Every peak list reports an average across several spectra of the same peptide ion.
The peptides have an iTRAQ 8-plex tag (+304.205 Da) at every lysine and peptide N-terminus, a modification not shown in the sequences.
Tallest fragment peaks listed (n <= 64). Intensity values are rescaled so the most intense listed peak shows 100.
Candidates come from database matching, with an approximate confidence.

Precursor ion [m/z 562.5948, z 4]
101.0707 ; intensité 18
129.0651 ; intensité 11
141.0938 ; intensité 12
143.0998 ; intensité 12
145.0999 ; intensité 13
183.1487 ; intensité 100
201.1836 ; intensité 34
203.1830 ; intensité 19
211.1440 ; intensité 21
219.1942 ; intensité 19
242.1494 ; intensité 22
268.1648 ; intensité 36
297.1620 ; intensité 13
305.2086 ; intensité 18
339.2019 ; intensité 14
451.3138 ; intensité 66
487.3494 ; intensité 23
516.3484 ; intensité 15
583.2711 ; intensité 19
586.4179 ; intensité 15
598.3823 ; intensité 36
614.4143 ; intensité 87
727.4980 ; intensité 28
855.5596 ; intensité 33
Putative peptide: PLVLQIPIGAEDVFK
Match probability: 0.90
Mods: only the fixed ones
Calculated mass: 2246.3500 Da
From protein: Elongation factor G, chloroplastic (CPEFG, Q9SI75)
Matched peaks:
m/z 183.1487: internal IP-CO
m/z 614.4143: b3
m/z 451.3138: y1
m/z 268.1648: internal PIG
m/z 598.3823: y2
m/z 855.5596: b5
m/z 727.4980: b4
m/z 487.3494: a2
m/z 242.1494: internal LQ
m/z 211.1440: internal IP
m/z 583.2711: internal PIGAED
m/z 101.0707: Imm-Q
m/z 305.2086: tag ion
m/z 586.4179: a3
m/z 339.2019: internal QIP
m/z 129.0651: internal GA

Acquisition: Sampled organism(s): Arabidopsis thaliana. Peptides were fragmented with HCD.